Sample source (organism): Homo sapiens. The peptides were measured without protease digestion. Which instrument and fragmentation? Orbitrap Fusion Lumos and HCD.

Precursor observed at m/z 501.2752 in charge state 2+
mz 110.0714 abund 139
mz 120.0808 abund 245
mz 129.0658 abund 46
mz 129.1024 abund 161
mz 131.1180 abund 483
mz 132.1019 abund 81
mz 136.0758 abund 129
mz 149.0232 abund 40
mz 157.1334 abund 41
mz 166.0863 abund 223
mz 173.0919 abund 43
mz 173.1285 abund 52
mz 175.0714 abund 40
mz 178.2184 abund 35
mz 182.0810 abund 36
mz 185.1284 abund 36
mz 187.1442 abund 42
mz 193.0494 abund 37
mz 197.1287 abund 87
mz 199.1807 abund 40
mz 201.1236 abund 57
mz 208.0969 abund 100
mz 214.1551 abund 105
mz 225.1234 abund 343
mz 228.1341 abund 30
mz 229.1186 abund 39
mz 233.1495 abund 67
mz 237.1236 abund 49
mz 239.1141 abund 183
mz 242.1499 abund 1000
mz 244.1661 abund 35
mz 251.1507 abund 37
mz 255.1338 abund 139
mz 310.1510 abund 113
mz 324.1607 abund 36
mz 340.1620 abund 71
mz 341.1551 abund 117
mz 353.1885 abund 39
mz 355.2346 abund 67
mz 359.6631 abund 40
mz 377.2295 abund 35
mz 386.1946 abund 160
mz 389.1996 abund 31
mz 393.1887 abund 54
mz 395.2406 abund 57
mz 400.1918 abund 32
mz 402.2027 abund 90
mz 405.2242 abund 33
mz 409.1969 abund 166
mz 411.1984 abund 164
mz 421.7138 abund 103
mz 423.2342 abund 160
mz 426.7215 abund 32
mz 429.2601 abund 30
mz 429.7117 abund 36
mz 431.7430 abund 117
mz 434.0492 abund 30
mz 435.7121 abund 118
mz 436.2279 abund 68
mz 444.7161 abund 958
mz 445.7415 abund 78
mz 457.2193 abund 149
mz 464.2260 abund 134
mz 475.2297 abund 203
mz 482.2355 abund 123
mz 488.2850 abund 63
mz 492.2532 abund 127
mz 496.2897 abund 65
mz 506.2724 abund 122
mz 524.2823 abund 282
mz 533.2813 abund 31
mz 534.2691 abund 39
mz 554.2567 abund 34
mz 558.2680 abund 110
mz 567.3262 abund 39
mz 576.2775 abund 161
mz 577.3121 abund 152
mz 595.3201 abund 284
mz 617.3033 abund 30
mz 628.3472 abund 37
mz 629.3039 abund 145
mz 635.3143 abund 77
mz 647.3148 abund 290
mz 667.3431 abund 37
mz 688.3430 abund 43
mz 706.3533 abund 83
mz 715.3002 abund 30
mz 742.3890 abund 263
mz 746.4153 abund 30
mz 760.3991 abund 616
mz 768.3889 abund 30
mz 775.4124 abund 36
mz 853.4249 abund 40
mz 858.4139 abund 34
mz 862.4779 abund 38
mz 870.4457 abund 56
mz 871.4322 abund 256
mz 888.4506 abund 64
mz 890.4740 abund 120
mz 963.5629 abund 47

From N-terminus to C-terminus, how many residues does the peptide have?
9 residues long.

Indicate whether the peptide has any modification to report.
No modifications to list.

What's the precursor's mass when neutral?
Computed: 1000.536 Da. Method: (m/z − 1.00728) × 2.

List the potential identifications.
LQIATHTAF
Probability: 0.99
Also possible: nothing close

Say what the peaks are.
166.0863 = y1, 237.1236 = y2, 475.2297 = y4, 576.2775 = y5, 647.3148 = y6, 324.1607 = y6(2+), 760.3991 = y7, 888.4506 = y8, 242.1499 = b2, 355.2346 = b3, 457.2193 = y4-H2O, 558.2680 = y5-H2O, 629.3039 = y6-H2O, 742.3890 = y7-H2O, 870.4457 = y8-H2O, 871.4322 = y8-NH3, 225.1234 = b2-NH3, 214.1551 = a2, 310.1510 = internal-ATH, 340.1620 = internal-THT, 411.1984 = internal-ATHT, 423.2342 = internal-IATH, 110.0714 = H immonium, 120.0808 = F immonium

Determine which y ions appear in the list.
y1, y2, y4, y5, y6, y7 and y8.

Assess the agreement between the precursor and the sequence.
The mass error is +1.7 ppm, as the calculated m/z is 501.2744.

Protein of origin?
Lamina-associated polypeptide 2, isoform alpha (TMPO, P42166), residues 580 to 588.

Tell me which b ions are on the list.
b2 and b3.